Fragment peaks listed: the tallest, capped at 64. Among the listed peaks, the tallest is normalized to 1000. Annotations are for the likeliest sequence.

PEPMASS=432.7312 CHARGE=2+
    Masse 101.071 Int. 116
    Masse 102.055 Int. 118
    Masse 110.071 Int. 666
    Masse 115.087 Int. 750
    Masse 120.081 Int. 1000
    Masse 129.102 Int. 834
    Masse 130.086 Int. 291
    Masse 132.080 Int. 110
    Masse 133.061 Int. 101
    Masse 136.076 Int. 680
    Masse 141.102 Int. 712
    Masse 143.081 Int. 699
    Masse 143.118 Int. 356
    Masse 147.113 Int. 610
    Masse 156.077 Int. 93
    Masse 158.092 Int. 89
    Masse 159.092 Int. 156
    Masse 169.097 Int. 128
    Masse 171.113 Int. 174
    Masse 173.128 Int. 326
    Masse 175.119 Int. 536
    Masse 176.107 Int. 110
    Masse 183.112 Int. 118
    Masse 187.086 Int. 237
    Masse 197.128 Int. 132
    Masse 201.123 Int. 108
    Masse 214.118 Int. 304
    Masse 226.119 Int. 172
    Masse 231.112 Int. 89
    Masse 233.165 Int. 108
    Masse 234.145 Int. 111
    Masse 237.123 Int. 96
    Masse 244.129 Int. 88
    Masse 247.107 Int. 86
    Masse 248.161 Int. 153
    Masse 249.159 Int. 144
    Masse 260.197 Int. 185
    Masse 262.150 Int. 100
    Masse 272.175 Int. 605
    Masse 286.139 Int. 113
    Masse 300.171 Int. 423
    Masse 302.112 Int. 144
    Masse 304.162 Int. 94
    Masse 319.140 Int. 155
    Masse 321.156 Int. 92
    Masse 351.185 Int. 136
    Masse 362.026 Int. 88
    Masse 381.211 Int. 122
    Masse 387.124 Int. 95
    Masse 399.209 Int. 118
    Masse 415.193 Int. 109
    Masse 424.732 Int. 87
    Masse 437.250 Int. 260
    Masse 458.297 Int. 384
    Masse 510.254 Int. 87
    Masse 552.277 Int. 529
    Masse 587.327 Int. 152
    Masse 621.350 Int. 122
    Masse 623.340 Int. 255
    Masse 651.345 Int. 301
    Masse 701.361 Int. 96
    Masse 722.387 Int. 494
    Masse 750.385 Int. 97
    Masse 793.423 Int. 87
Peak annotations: 115.09 a2, 136.08 Imm-Y, 143.08 b2, 158.09 y1-NH3, 175.12 y1, 214.12 b3, 286.14 int. AVD, 321.16 y2-NH3, 437.25 y3, 552.28 y4, 651.35 y5, 722.39 y6, 793.42 y7
Leading candidate: AAAVDVYR
Posterior probability: 0.99
Other contenders: none in contention
Cleavages seen: 6 of 7
Observed mass: 863.448 Da

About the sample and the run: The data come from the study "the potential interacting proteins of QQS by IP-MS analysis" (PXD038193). Sample species: Arabidopsis thaliana. Experimental condition: material: anthers; time: flower stage 12-15; genotype: QQS overexpression (35S:QQS-GFP); extract: anti-GFP immunoprecipitation. The enzyme used for digestion was trypsin. Data were collected with HCD fragmentation on LTQ.